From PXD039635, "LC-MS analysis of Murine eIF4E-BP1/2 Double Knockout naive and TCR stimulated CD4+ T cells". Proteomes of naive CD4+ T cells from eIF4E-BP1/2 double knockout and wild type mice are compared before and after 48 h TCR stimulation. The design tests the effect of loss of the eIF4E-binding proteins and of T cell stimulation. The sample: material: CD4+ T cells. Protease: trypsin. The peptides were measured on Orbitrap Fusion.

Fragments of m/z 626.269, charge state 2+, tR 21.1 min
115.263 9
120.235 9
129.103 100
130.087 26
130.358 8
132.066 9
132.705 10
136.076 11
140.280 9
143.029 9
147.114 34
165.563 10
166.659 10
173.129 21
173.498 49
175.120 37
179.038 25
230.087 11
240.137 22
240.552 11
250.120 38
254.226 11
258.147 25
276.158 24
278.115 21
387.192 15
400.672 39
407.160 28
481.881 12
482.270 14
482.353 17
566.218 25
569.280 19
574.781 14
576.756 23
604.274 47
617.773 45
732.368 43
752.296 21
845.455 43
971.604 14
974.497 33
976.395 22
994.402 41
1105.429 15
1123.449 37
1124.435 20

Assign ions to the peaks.
147.11  y1
276.16  y2
566.22  y4
752.30  y5
994.40  y7
1123.45  y8
258.15  b2
976.40  b7
1105.43  b8
129.10  y1-18
130.09  y1-17
387.19  y3-18
240.14  b2-18

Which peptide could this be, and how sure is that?
KENQWC(cm)EEK
Assignment confidence: 99%
Next best: none close
Probable second peptide in the scan: NYEIKNEADR/2 at m/z 626.30, with y1 175.12, b2 278.12, b3 407.16, y5 604.27, y6 732.37, y7 845.46, y8 974.50